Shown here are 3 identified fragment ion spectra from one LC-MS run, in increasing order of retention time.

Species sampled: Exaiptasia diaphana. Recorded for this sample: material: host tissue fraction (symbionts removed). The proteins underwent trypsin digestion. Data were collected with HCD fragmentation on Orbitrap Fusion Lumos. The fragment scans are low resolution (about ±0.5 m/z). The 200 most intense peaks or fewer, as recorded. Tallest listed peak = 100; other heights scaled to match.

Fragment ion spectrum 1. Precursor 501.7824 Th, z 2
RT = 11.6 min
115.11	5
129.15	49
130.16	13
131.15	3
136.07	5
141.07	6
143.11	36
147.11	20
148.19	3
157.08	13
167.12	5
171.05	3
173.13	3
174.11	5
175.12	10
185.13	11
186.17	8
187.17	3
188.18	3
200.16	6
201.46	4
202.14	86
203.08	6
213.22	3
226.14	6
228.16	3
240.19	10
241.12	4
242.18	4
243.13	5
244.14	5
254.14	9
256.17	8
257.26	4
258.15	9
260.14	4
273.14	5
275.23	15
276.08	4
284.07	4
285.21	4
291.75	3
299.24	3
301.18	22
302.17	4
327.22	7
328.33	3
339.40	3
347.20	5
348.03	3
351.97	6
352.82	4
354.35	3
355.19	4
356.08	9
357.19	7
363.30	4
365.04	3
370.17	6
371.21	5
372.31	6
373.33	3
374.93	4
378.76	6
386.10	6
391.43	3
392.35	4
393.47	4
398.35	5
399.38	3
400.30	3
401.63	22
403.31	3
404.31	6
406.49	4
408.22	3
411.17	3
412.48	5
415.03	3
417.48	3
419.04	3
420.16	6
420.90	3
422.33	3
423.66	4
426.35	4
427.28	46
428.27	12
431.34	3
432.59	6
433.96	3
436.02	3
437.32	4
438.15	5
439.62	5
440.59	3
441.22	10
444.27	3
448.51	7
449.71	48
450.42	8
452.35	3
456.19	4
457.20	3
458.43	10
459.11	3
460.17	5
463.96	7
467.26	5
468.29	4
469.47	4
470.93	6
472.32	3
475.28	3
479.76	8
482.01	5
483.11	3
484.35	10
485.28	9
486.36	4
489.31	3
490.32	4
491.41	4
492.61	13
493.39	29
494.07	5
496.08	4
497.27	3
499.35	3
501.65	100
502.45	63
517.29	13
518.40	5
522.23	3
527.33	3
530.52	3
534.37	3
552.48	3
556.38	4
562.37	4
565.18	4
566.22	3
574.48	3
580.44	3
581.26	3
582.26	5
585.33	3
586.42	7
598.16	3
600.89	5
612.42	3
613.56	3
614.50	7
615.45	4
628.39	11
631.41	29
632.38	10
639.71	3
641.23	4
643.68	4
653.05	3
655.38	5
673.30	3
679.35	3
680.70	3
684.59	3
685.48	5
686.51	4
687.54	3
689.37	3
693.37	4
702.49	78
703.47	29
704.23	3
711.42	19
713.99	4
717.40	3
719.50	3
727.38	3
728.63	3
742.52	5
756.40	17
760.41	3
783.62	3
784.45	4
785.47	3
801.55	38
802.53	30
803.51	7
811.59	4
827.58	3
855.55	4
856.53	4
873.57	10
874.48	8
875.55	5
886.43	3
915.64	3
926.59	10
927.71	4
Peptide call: SNVANLEKK
Est. probability: 98%
Calculated monoisotopic mass: 1001.5506 Da | Mass error: -0.3 ppm | Order taken from the database: none
Interpreted peaks: 147.11 [y1], 275.23 [y2], 404.31 [y3], 517.29 [y4], 631.41 [y5], 702.49 [y6], 801.55 [y7], 458.43 [y8++], 202.14 [b2], 301.18 [b3], 372.31 [b4], 129.15 [y1-H2O], 185.13 [b2-NH3], 711.42 [b7-NH3], 174.11 [a2], 273.14 [a3], 518.40 [y4 iso1], 632.38 [y5 iso1], 703.47 [y6 iso1]

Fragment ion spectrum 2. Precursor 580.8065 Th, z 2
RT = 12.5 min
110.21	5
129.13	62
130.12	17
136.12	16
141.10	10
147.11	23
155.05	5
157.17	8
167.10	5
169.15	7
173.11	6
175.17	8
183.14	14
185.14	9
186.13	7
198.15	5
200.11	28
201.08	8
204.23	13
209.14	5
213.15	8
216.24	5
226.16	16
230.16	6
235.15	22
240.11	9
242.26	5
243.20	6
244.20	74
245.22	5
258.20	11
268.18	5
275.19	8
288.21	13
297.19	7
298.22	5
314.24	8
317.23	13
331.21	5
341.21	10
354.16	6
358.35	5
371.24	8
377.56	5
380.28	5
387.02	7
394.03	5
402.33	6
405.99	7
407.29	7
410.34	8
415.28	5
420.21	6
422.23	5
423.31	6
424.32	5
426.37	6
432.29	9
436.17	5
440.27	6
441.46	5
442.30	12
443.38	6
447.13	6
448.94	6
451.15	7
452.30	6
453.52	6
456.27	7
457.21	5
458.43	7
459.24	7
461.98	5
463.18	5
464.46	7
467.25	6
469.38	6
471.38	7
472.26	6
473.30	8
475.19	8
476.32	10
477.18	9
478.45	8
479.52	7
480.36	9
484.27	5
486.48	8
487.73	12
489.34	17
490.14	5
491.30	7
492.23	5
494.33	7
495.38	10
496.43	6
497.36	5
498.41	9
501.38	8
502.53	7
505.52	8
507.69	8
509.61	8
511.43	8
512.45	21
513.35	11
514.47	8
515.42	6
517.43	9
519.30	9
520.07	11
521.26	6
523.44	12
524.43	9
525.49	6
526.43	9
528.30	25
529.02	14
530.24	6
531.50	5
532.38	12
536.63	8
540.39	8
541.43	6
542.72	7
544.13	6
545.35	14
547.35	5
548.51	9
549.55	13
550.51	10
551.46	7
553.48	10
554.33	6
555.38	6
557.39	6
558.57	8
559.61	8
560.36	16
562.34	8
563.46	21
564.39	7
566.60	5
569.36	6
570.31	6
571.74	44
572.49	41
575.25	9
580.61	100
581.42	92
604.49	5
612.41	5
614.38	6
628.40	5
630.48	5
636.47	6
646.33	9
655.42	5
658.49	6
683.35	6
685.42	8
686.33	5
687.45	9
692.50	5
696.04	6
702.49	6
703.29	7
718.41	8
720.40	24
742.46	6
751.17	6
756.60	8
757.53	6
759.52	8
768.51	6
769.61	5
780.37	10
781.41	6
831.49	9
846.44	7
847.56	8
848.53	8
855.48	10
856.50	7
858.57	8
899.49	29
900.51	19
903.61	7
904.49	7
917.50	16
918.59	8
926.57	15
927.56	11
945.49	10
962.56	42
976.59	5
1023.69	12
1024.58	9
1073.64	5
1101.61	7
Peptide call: HPAVAATGPDPK
Est. probability: 98%
Calculated monoisotopic mass: 1159.5986 Da | Mass error: -0.1 ppm | Order taken from the database: H1-P2, V4-A5, T7-G8, P9-D10
Interpreted peaks: 147.11 [y1], 244.20 [y2], 456.27 [y4], 614.38 [y6], 685.42 [y7], 855.48 [y9], 926.57 [y10], 235.15 [b2], 476.32 [b5], 547.35 [b6], 917.50 [b10], 129.13 [y1-H2O], 226.16 [y2-H2O], 341.21 [y3-H2O], 288.21 [b3-H2O], 899.49 [b10-H2O], 571.74 [precursor-H2O++], 856.50 [y9 iso1], 900.51 [b10-H2O iso1], 918.59 [b10 iso1], 927.56 [y10 iso1]

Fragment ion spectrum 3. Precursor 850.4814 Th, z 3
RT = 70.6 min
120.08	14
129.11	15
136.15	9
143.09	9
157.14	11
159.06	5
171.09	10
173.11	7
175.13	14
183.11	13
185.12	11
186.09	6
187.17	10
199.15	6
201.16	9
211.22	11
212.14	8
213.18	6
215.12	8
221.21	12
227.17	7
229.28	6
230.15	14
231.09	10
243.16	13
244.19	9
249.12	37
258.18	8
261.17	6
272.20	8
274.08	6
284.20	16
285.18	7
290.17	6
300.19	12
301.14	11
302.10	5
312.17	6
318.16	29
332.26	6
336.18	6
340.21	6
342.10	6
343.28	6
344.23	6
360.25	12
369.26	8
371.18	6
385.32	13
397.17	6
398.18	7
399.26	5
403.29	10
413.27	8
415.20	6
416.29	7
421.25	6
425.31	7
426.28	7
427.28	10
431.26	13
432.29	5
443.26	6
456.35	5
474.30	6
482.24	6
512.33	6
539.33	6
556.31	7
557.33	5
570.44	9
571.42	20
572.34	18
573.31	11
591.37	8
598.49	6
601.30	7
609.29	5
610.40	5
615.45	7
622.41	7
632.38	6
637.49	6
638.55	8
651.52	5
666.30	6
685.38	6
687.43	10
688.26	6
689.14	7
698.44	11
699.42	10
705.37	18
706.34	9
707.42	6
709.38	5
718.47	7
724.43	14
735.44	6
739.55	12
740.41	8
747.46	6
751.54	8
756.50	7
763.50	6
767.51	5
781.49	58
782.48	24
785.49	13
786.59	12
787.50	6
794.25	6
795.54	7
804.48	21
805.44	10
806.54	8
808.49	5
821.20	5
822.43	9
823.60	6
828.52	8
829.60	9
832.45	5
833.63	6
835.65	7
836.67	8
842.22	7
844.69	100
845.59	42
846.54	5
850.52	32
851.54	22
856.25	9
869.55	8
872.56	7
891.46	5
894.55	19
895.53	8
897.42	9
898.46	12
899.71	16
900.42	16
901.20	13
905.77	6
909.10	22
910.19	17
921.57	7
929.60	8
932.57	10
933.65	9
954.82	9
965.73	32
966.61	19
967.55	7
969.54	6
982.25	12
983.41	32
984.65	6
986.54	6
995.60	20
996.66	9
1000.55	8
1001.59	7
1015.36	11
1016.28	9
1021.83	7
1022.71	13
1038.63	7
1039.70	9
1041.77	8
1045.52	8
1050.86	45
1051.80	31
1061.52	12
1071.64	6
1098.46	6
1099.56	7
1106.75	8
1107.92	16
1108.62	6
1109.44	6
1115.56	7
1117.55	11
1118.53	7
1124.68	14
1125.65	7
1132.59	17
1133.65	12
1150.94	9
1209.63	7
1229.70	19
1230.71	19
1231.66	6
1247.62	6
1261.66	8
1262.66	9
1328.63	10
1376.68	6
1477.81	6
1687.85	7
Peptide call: GILKPLLSVVDGQPSFLSPSEPLR
Est. probability: 99%
Calculated monoisotopic mass: 2548.4265 Da | Mass error: -1.6 ppm | Order taken from the database: G1-I2, K4-L6, V10-Q13, S20-E21, P22-L23
Interpreted peaks: 175.13 [y1], 385.32 [y3], 601.30 [y5], 698.44 [y6], 785.49 [y7], 898.46 [y8], 1045.52 [y9], 1132.59 [y10], 1229.70 [y11], 171.09 [b2], 284.20 [b3], 622.41 [b6], 735.44 [b7], 822.43 [b8], 921.57 [b9], 157.14 [y1-H2O], 804.48 [b8-H2O], 143.09 [a2], 844.69 [precursor-H2O+++], 120.08 [imm(F)], 805.44 [b8-H2O iso1], 1230.71 [y11 iso1]